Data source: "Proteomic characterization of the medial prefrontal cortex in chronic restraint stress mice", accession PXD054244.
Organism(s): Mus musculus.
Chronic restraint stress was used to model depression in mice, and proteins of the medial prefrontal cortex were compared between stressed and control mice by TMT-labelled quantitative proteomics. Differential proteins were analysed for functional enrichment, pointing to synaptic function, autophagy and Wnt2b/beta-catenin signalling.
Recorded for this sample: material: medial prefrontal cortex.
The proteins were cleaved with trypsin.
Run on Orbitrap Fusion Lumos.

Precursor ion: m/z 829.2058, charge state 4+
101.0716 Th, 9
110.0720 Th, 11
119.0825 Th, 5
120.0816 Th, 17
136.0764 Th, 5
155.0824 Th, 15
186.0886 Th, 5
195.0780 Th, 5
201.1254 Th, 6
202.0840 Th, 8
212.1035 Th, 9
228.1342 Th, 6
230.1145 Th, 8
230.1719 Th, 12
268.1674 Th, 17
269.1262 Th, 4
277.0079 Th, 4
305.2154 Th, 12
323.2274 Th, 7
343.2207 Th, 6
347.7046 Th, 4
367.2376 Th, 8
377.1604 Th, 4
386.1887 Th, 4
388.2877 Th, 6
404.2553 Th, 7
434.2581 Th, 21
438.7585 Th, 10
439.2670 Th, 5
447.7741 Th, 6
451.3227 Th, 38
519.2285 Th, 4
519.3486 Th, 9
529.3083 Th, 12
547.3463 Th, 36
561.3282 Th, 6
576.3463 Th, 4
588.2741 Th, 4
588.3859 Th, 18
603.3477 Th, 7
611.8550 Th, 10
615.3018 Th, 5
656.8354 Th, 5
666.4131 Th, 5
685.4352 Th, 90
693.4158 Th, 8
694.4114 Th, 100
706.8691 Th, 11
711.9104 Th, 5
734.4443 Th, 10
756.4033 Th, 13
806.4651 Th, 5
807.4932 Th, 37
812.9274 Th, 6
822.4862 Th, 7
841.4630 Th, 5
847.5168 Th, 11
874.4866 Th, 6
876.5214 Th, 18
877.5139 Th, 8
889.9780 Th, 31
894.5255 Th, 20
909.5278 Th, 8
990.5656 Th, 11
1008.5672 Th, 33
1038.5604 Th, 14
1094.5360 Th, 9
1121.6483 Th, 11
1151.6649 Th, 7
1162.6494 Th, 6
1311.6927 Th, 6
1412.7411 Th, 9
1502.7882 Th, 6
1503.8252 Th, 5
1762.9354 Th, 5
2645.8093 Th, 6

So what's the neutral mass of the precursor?
3312.794 Da, obtained as 4 × (m/z − 1.00728).

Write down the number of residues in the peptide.
The peptide is 24 residues long.

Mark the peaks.
y1 (451.3227); y2 (588.3859); y3 (685.4352); y3++ (343.2207); y4 (822.4862); y5 (909.5278); y6 (1038.5604); y7 (1151.6649); y8 (1311.6927); y9 (1412.7411); y9++ (706.8691); y10++ (756.4033); y12++ (841.4630); y13++ (889.9780); b1 (434.2581); b2 (547.3463); b3 (694.4114); b4 (807.4932); b5 (894.5255); b6 (1008.5672); b7 (1121.6483); b5-H2O (876.5214); b6-H2O (990.5656); a2 (519.3486); a3 (666.4131); internal PG (155.0824); internal AN (186.0886); internal IS (201.1254); internal SN (202.0840); internal NP (212.1035); internal NI (228.1342); internal TQ (230.1145); internal PGI (268.1674); internal NPG (269.1262); internal PGIV (367.2376); immonium Q (101.0716); immonium H (110.0720); immonium F (120.0816); tag ion (305.2154)

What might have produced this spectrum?
[TMTpro]-EIFISNITQANPGIVTC[Carbamidomethyl]LESHPHK[TMTpro]
Posterior probability: 99%
Other contenders: none

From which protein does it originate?
Ubiquitin-like modifier-activating enzyme 6 (Uba6, Q8C7R4), residues 215 to 238.

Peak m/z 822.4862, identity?
mz=822.4862; ion=y4; description=the last 4 residues (HPHK), charge 1+

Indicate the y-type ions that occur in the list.
y1, y2, y3, y4, y5, y6, y7, y8, y9, y10, y12 and y13.

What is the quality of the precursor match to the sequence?
The expected m/z is 829.2019, making the error +4.7 ppm.